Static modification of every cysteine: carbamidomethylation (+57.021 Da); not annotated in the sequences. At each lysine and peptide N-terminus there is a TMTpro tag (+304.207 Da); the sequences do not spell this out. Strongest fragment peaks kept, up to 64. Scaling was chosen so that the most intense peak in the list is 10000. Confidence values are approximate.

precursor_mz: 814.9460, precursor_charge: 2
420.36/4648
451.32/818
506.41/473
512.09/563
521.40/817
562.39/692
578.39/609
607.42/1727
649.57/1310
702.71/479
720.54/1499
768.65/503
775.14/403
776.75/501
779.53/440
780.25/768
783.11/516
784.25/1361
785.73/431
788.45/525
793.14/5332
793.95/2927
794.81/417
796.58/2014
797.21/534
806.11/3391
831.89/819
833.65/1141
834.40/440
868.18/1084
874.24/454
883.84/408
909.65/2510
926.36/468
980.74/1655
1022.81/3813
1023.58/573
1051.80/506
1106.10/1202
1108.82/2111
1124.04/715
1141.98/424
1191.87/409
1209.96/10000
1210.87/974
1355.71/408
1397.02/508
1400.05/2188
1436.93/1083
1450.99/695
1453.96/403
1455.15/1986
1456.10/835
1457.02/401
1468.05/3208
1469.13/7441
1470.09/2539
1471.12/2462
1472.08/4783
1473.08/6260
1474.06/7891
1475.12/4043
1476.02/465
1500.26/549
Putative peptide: DTGAFLLTTTER - 99%
Mods: only the fixed ones | Elemental formula: C65[13C]7H118N16[15N]2O24 | Monoisotopic mass: 1627.8742 Da | Explained intensity: 37% | Bonds covered: 8 of 11 | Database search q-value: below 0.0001 | Protein match: Docking protein 3 (DOK3, Q7L591) | Protein positions: 147-158 | Neutral mass: 1627.877 Da | Stretches of unproven order: T9-R12
Ion assignments: y4 (506.41) | y5 (607.42) | y6 (720.54) | y7 (833.65) | y8 (980.74) | y9 (1051.80) | y10 (1108.82) | y11 (1209.96) | b1 (420.36) | b2 (521.40) | b3 (578.39) | b4 (649.57) | b5 (796.58) | b6 (909.65) | b7 (1022.81) | y11-H2O (1191.87) | b5-NH3 (779.53) | b11-H2O (1436.93) | a5 (768.65) | prec-H2O 2+ (806.11) | y11 M+1 (1210.87)

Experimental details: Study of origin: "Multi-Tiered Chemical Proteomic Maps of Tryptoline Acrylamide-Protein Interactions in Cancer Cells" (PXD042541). Derived from Homo sapiens. The digesting enzyme was trypsin. These are CID spectra. MS2 resolution: low (0.5 m/z tolerance).